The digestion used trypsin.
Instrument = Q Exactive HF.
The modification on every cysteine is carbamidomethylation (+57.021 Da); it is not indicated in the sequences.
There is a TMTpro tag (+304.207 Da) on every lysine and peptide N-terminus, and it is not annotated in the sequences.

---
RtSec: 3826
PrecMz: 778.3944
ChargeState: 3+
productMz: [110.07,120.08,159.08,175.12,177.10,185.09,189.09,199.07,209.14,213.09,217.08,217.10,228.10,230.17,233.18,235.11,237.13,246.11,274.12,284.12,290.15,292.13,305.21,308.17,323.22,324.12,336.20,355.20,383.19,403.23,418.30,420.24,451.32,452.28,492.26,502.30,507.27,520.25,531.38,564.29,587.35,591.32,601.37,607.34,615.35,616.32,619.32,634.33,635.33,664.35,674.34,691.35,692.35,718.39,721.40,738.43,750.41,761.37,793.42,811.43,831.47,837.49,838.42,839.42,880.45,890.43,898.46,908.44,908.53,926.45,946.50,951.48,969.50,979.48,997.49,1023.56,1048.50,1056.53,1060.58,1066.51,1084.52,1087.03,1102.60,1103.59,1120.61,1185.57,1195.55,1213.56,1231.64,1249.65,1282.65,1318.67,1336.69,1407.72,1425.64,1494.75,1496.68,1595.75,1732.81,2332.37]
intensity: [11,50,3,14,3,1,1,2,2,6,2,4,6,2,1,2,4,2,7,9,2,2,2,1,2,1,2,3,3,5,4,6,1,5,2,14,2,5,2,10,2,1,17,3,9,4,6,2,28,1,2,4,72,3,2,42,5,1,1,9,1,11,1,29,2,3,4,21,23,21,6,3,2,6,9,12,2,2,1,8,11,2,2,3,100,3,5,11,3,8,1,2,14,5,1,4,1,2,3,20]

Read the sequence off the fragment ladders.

Charge 3+ and m/z 778.3944 put the neutral mass of the precursor at 2332.161 Da.

y ladder as read from the C-terminus, with water plus a proton (19.018) as the base:
y1 175.12: +156.10 = R
y2 290.15: +115.03 = D
y3 403.23: +113.08 = L/I
y4 502.30: +99.07 = V
y5 601.37: +99.07 = V
y6 738.43: +137.06 = H
y7 837.49: +99.06 = V
y8 908.53: +71.04 = A
y9 1023.56: +115.03 = D
y10 1120.61: +97.05 = P
y11 1249.65: +129.04 = E
y12 1336.69: +87.04 = S
y13 1407.72: +71.03 = A
y14 1494.75: +87.03 = S
The last y ion falls 838.42 short of MH+, which corresponds to an unresolved gap

b series, N-terminal residue first, counted from a proton (1.007):
b1 420.24: +419.23 = D with the terminal +304.21
b2 507.27: +87.03 = S
b3 564.29: +57.02 = G
b4 635.33: +71.04 = A
b5 692.35: +57.02 = G
b6 839.42: +147.07 = F
b7 926.45: +87.03 = S
b8 997.49: +71.04 = A
b9 1084.52: +87.03 = S
b10 1213.56: +129.04 = E
b12 1425.64: +212.08 = a gap (could be D + P, in either order)
b13 1496.68: +71.04 = A
b14 1595.75: +99.07 = V
b15 1732.81: +137.06 = H

Record: peptide DSGAGFSASEPDAVHVVLDR, matched; mass 2332.162 Da, calculated. The steps do not tell L from I, so the letters chosen there are not shown by the ladders.

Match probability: 0.99
Matched peaks:
| m/z | ion |
|---|---|
| 110.07 | imm. H |
| 120.08 | imm. F |
| 159.08 | internal-SA |
| 175.12 | y1 |
| 185.09 | internal-PD-CO |
| 189.09 | internal-SE-CO |
| 199.07 | internal-SE-H2O |
| 209.14 | internal-VH-CO |
| 213.09 | internal-PD |
| 217.08 | internal-SE |
| 217.10 | internal-FS-H2O |
| 228.10 | internal-SAS-H2O |
| 235.11 | internal-FS |
| 237.13 | internal-VH |
| 246.11 | internal-SAS |
| 274.12 | internal-GFS-H2O |
| 284.12 | internal-PDA |
| 290.15 | y2 |
| 292.13 | internal-GFS |
| 305.21 | cleaved tag |
| 308.17 | internal-AVH |
| 336.20 | internal-VHV |
| 383.19 | internal-PDAV |
| 403.23 | y3 |
| 420.24 | b1 |
| 502.30 | y4 |
| 507.27 | b2 |
| 520.25 | internal-PDAVH |
| 564.29 | b3 |
| 601.37 | y5 |
| 607.34 | a4 |
| 616.32 | y11-H2O^2 |
| 619.32 | internal-PDAVHV |
| 635.33 | b4 |
| 674.34 | b5-H2O |
| 692.35 | b5 |
| 721.40 | y6-NH3 |
| 738.43 | y6 |
| 811.43 | a6 |
| 837.49 | y7 |
| 839.42 | b6 |
| 898.46 | a7 |
| 908.44 | b7-H2O |
| 908.53 | y8 |
| 926.45 | b7 |
| 969.50 | a8 |
| 979.48 | b8-H2O |
| 997.49 | b8 |
| 1023.56 | y9 |
| 1056.53 | a9 |
| 1066.51 | b9-H2O |
| 1084.52 | b9 |
| 1102.60 | y10-H2O |
| 1103.59 | y10-NH3 |
| 1120.61 | y10 |
| 1185.57 | a10 |
| 1195.55 | b10-H2O |
| 1213.56 | b10 |
| 1231.64 | y11-H2O |
| 1249.65 | y11 |
| 1318.67 | y12-H2O |
| 1336.69 | y12 |
| 1407.72 | y13 |
| 1425.64 | b12 |
| 1494.75 | y14 |
| 1496.68 | b13 |
| 1595.75 | b14 |
| 1732.81 | b15 |